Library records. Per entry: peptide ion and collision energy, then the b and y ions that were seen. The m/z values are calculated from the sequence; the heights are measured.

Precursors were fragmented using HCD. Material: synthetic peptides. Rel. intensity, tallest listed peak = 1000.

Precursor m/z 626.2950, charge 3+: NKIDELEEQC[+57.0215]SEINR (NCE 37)
175.119 : 329 [y1]
243.145 : 224 [b2]
289.162 : 329 [y2]
356.229 : 188 [b3]
389.679 : 35 [y6(2+)]
402.246 : 471 [y3]
471.256 : 188 [b4]
531.289 : 341 [y4]
600.299 : 482 [b5]
618.321 : 1000 [y5]
713.383 : 306 [b6]
761.328 : 71 [y12(2+)]
778.351 : 988 [y6]
842.425 : 212 [b7]
906.410 : 271 [y7]
971.468 : 82 [b8]
1035.452 : 141 [y8]
1164.495 : 59 [y9]

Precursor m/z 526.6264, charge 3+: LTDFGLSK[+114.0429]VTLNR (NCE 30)
175.119 : 110 [y1]
215.139 : 340 [b2]
252.150 : 20 [y4(2+)]
289.162 : 190 [y2]
330.166 : 110 [b3]
402.246 : 250 [y3]
422.754 : 110 [y6(2+)]
466.270 : 230 [y7(2+)]
503.294 : 1000 [y4]
522.812 : 120 [y8(2+)]
534.256 : 100 [b5]
551.322 : 210 [y9(2+)]
602.362 : 730 [y5]
624.857 : 250 [y10(2+)]
647.340 : 60 [b6]
682.370 : 230 [y11(2+)]
732.894 : 300 [y12(2+)]
734.372 : 50 [b7]
844.500 : 200 [y6]
931.532 : 470 [y7]
976.510 : 20 [b8]
1044.616 : 70 [y8]
1101.637 : 160 [y9]

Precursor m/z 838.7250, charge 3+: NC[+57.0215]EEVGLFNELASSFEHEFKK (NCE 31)
147.113 : 190 [y1]
275.081 : 1000 [b2]
275.208 : 150 [y2]
404.123 : 420 [b3]
422.276 : 180 [y3]
533.166 : 450 [b4]
551.319 : 150 [y4]
569.780 : 100 [y9(2+)]
605.299 : 120 [y10(2+)]
632.234 : 70 [b5]
661.841 : 100 [y11(2+)]
688.378 : 350 [y5]
783.383 : 240 [y13(2+)]
802.340 : 90 [b7]
817.420 : 200 [y6]
856.918 : 380 [y14(2+)]
913.460 : 150 [y15(2+)]
941.970 : 830 [y16(2+)]
964.489 : 150 [y7]
991.505 : 310 [y17(2+)]
1051.521 : 230 [y8]
1120.547 : 370 [y19(2+)]
1138.553 : 540 [y9]
1209.590 : 720 [y10]
1322.674 : 340 [y11]
1451.717 : 90 [y12]
1565.759 : 170 [y13]
1712.828 : 90 [y14]

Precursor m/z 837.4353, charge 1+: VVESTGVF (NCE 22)
199.144 : 50 [b2]
265.155 : 20 [y2]
322.176 : 10 [y3]
328.187 : 90 [b3]
415.219 : 60 [b4]
423.224 : 90 [y4]
510.256 : 150 [y5]
516.266 : 90 [b5]
573.288 : 620 [b6]
639.298 : 140 [y6]
672.356 : 1000 [b7]
738.367 : 10 [y7]

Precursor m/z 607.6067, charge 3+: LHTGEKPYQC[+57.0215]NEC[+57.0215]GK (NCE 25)
204.134 : 10 [y2]
251.150 : 380 [b2]
352.198 : 50 [b3]
364.165 : 20 [y3]
578.232 : 30 [y9(2+)]
607.785 : 810 [b10(2+)]
642.279 : 30 [y10(2+)]
729.328 : 10 [b12(2+)]
735.311 : 190 [y12(2+)]
767.281 : 30 [y6]
785.835 : 1000 [y13(2+)]
854.364 : 20 [y14(2+)]
895.340 : 20 [y7]
1155.456 : 70 [y9]

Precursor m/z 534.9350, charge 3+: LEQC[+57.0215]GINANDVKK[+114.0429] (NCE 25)
243.134 : 1000 [b2]
244.663 : 50 [y3(2+)]
261.156 : 370 [y1]
302.177 : 50 [y4(2+)]
359.198 : 190 [y5(2+)]
371.193 : 370 [b3]
389.251 : 410 [y2]
394.717 : 310 [y6(2+)]
451.738 : 550 [y7(2+)]
488.319 : 550 [y3]
508.280 : 120 [y8(2+)]
531.223 : 260 [b4]
536.791 : 220 [y9(2+)]
588.245 : 710 [b5]
603.346 : 750 [y4]
616.806 : 490 [y10(2+)]
671.825 : 370 [b12(2+)]
680.836 : 620 [y11(2+)]
701.329 : 580 [b6]
717.389 : 930 [y5]
788.426 : 460 [y6]
815.372 : 340 [b7]
886.409 : 160 [b8]
902.469 : 360 [y7]
1015.553 : 20 [y8]
1072.575 : 40 [y9]
1115.479 : 40 [b10]
1214.547 : 20 [b11]

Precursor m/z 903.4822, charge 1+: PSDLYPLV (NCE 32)
185.092 : 60 [b2]
231.170 : 90 [y2]
300.119 : 1000 [b3]
328.223 : 420 [y3]
413.203 : 790 [b4]
491.286 : 120 [y4]
576.266 : 350 [b5]
673.319 : 80 [b6]

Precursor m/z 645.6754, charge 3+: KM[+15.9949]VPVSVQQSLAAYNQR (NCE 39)
175.119 : 340 [y1]
276.138 : 80 [b2]
303.178 : 100 [y2]
329.683 : 30 [b6(2+)]
375.206 : 290 [b3]
417.220 : 210 [y3]
472.259 : 50 [b4]
550.792 : 20 [b10(2+)]
571.327 : 160 [b5]
580.284 : 380 [y4]
651.321 : 590 [y5]
658.359 : 330 [b6]
722.358 : 1000 [y6]
757.428 : 210 [b7]
835.442 : 290 [y7]
885.486 : 90 [b8]
922.474 : 390 [y8]
1050.533 : 190 [y9]
1178.591 : 30 [y10]

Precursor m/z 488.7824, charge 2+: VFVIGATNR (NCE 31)
175.119 : 30 [y1]
247.144 : 850 [b2]
316.180 : 30 [y6(2+)]
346.213 : 230 [b3]
390.210 : 30 [y3]
461.247 : 100 [y4]
518.268 : 1000 [y5]
631.352 : 940 [y6]
730.421 : 820 [y7]
877.489 : 100 [y8]

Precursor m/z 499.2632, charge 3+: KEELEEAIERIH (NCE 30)
156.077 : 560 [y1]
213.135 : 30 [y3(2+)]
258.145 : 60 [b2]
269.161 : 90 [y2]
277.656 : 50 [y4(2+)]
315.161 : 30 [b5(2+)]
334.198 : 300 [y5(2+)]
369.716 : 220 [y6(2+)]
379.682 : 40 [b6(2+)]
387.187 : 50 [b3]
415.201 : 30 [b7(2+)]
425.262 : 130 [y3]
434.238 : 90 [y7(2+)]
498.759 : 90 [y8(2+)]
500.271 : 160 [b4]
554.305 : 1000 [y4]
555.301 : 340 [y9(2+)]
614.314 : 270 [b10(2+)]
619.822 : 230 [y10(2+)]
629.314 : 240 [b5]
667.389 : 540 [y5]
670.856 : 190 [b11(2+)]
684.344 : 380 [y11(2+)]
738.426 : 330 [y6]
758.357 : 290 [b6]
829.394 : 350 [b7]
867.468 : 160 [y7]
942.478 : 30 [b8]
996.511 : 70 [y8]
1109.595 : 20 [y9]

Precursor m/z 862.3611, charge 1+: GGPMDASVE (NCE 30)
148.060 : 124 [y1]
212.103 : 887 [b3]
247.129 : 258 [y2]
343.143 : 268 [b4]
458.170 : 1000 [b5]
529.208 : 598 [b6]
616.240 : 381 [b7]
715.308 : 258 [b8]
748.318 : 351 [y7]

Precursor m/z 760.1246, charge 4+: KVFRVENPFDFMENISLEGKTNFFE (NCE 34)
148.060 : 877 [y1]
295.129 : 431 [y2]
437.251 : 46 [b7(2+)]
485.777 : 92 [b8(2+)]
559.311 : 108 [b9(2+)]
616.825 : 600 [b10(2+)]
690.359 : 1000 [b11(2+)]
755.879 : 554 [b12(2+)]
759.451 : 77 [b6]
820.401 : 539 [b13(2+)]
842.404 : 308 [y7]
873.494 : 231 [b7]
877.422 : 692 [b14(2+)]
933.964 : 123 [b15(2+)]
971.447 : 231 [y8]
977.480 : 77 [b16(2+)]
1084.531 : 123 [y9]
1171.563 : 200 [y10]
1232.642 : 108 [b10]

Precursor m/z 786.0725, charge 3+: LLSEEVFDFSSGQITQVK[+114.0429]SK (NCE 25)
147.113 : 30 [y1]
227.175 : 390 [b2]
234.145 : 60 [y2]
314.207 : 40 [b3]
476.283 : 180 [y3]
572.293 : 50 [b5]
575.351 : 90 [y4]
595.330 : 40 [y10(2+)]
638.846 : 50 [y11(2+)]
671.361 : 110 [b6]
703.410 : 100 [y5]
712.381 : 60 [y12(2+)]
804.457 : 390 [y6]
843.428 : 290 [y14(2+)]
892.963 : 160 [y15(2+)]
917.541 : 180 [y7]
933.456 : 60 [b8]
957.484 : 170 [y16(2+)]
1022.005 : 80 [y17(2+)]
1065.521 : 1000 [y18(2+)]
1102.621 : 90 [y9]
1105.552 : 50 [b19(2+)]
1122.063 : 80 [y19(2+)]
1189.654 : 50 [y10]
1276.686 : 100 [y11]
1439.669 : 40 [b13]